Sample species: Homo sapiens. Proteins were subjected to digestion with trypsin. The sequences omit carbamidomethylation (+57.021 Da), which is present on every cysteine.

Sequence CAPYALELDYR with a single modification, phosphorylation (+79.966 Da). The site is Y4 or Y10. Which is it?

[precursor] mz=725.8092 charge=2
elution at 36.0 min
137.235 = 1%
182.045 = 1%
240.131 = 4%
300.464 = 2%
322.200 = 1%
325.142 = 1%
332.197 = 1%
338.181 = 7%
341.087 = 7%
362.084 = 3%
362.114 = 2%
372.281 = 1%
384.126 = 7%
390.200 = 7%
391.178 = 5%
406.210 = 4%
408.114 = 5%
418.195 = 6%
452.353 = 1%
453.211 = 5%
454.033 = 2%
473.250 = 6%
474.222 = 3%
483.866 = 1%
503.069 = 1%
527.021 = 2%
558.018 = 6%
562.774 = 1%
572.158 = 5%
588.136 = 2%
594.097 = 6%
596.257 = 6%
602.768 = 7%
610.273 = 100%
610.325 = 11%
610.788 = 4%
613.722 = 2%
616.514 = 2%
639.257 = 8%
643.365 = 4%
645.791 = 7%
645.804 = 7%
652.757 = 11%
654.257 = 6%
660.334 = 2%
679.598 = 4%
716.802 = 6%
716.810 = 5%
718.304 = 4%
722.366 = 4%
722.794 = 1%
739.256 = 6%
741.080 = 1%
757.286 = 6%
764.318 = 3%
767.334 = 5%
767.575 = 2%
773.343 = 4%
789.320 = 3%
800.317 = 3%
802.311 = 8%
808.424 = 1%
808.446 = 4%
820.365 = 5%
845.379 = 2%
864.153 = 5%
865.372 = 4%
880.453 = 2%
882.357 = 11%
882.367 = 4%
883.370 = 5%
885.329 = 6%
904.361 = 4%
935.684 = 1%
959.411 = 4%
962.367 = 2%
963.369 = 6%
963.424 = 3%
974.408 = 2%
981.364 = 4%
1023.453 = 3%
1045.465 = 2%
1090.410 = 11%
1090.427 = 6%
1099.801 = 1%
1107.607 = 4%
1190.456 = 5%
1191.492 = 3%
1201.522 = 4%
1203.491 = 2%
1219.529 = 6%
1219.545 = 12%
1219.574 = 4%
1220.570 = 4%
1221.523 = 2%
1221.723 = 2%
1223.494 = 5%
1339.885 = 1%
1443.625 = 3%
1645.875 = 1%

site: Y4 | peptide: CAPY[Phospho]ALELDYR. Y4, not Y10, is consistent with y2 at 338.181, b4 at 572.158 and b7 at 885.329.

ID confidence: near certain, 99%
Matched peaks: 338.181 is y2, 453.211 is y3, 572.158 is b4, 610.273 is y9(2+), 645.791 is y10(2+), 654.257 is int. PY[Phospho]ALE, 716.802 is prec-H2O(2+), 767.334 is int. PY[Phospho]ALEL, 808.424 is y6, 885.329 is b7, 1201.522 is y9-H2O, 1219.545 is y9